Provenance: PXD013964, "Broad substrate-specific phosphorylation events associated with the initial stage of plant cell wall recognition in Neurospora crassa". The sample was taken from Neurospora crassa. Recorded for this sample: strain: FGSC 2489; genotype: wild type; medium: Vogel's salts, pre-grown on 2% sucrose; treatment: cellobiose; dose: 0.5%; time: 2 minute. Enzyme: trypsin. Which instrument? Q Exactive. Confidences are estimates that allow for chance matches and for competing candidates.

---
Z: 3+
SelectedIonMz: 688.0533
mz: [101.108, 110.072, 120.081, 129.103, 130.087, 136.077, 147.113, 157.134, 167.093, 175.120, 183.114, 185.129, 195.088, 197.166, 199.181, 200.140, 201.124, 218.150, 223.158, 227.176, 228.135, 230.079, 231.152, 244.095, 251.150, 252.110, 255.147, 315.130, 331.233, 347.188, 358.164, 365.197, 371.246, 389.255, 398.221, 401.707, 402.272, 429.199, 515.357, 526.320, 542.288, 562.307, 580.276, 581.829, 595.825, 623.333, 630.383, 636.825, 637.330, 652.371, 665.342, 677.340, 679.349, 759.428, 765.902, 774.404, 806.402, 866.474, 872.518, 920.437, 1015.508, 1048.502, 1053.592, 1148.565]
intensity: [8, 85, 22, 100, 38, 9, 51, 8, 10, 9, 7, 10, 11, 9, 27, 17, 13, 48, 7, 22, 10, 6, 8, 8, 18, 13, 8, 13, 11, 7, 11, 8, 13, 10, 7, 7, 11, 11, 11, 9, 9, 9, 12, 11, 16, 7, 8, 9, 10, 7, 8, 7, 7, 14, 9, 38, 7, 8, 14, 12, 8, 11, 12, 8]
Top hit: KFIHNLGSVGHIEDIAIAK - very high, 99%
PTMs: none; Molecular formula: C94H152N26O26; Theoretical neutral mass: 2061.1371 Da; Matched intensity: 73%; Cleavages seen: 11 of 18; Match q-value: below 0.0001; From protein: Glucosamine 6-phosphate N-acetyltransferase (NCU01902, Q7SHA4); Location: 97-115; Protein's organism: Neurospora crassa; Precursor neutral mass: 2061.138 Da
Ion assignments: 101.108 -> a1 | 110.072 -> H immonium | 120.081 -> F immonium | 129.103 -> y1-H2O | 130.087 -> y1-NH3 | 147.113 -> y1 | 157.134 -> internal-IA-CO | 167.093 -> internal-GH-CO | 185.129 -> internal-IA | 195.088 -> internal-GH | 200.140 -> y2-H2O | 201.124 -> y2-NH3 | 218.150 -> y2 | 223.158 -> internal-IH-CO | 228.135 -> internal-NL | 251.150 -> internal-IH | 252.110 -> internal-HN | 255.147 -> b4-NH3²⁺ | 331.233 -> y3 | 358.164 -> internal-IED | 365.197 -> internal-IHN | 371.246 -> b3-H2O | 389.255 -> b3 | 398.221 -> internal-FIH | 402.272 -> y4 | 429.199 -> internal-EDIA | 515.357 -> y5 | 526.320 -> b4 | 595.825 -> b11²⁺ | 623.333 -> b5-NH3 | 630.383 -> y6 | 652.371 -> b12²⁺ | 759.428 -> y7 | 765.902 -> b14-NH3²⁺ | 774.404 -> b14²⁺ | 866.474 -> b16²⁺ | 872.518 -> y8 | 1053.592 -> b10